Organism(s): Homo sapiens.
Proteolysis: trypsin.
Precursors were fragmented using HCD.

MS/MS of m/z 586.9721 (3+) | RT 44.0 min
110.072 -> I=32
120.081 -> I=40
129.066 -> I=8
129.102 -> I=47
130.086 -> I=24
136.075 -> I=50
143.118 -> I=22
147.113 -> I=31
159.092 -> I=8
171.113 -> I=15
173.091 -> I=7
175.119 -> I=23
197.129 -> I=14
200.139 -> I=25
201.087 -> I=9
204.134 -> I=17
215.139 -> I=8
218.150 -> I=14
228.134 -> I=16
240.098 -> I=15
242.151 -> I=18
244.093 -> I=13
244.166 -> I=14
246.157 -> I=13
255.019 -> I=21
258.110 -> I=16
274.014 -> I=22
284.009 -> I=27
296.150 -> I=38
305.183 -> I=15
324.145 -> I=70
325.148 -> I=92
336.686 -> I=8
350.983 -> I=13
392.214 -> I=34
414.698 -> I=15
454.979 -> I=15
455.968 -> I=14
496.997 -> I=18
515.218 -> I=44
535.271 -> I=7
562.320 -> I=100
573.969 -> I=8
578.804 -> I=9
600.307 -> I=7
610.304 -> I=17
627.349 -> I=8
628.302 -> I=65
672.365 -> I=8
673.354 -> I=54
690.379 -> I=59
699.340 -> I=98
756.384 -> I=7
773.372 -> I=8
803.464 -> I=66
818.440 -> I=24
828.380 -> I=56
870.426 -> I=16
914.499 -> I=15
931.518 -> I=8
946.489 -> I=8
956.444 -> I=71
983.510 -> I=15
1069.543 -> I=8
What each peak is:
- 147.113: y1
- 218.150: y2
- 305.183: y3
- 392.214: y4
- 562.320: y6
- 690.379: y7
- 803.464: y8
- 931.518: y9
- 515.218: b4
- 258.110: b4²⁺
- 628.302: b5
- 699.340: b6
- 828.380: b7
- 414.698: b7²⁺
- 956.444: b8
- 1069.543: b9
- 535.271: b9²⁺
- 129.102: y1-H2O
- 130.086: y1-NH3
- 200.139: y2-H2O
- 672.365: y7-H2O
- 673.354: y7-NH3
- 336.686: y7-H2O²⁺
- 914.499: y9-NH3
- 610.304: b5-H2O
- 600.307: a5
- 143.118: internal-GL-CO
- 171.113: internal-GL
- 173.091: internal-AE-CO
- 201.087: internal-AE
- 242.151: internal-QL
- 244.093: internal-QD
Interpretation: DRQDLAEQLQGLSSAK [almost certain]
Molecular formula: C72H123N23O28; Theoretical neutral mass: 1757.8908 Da; Precursor mass error: +2.1 ppm; Bonds covered: 11 of 15; From protein: Centrosome-associated protein CEP250 (CEP250, Q9BV73); Location: 751-766; Precursor neutral mass: 1757.894 Da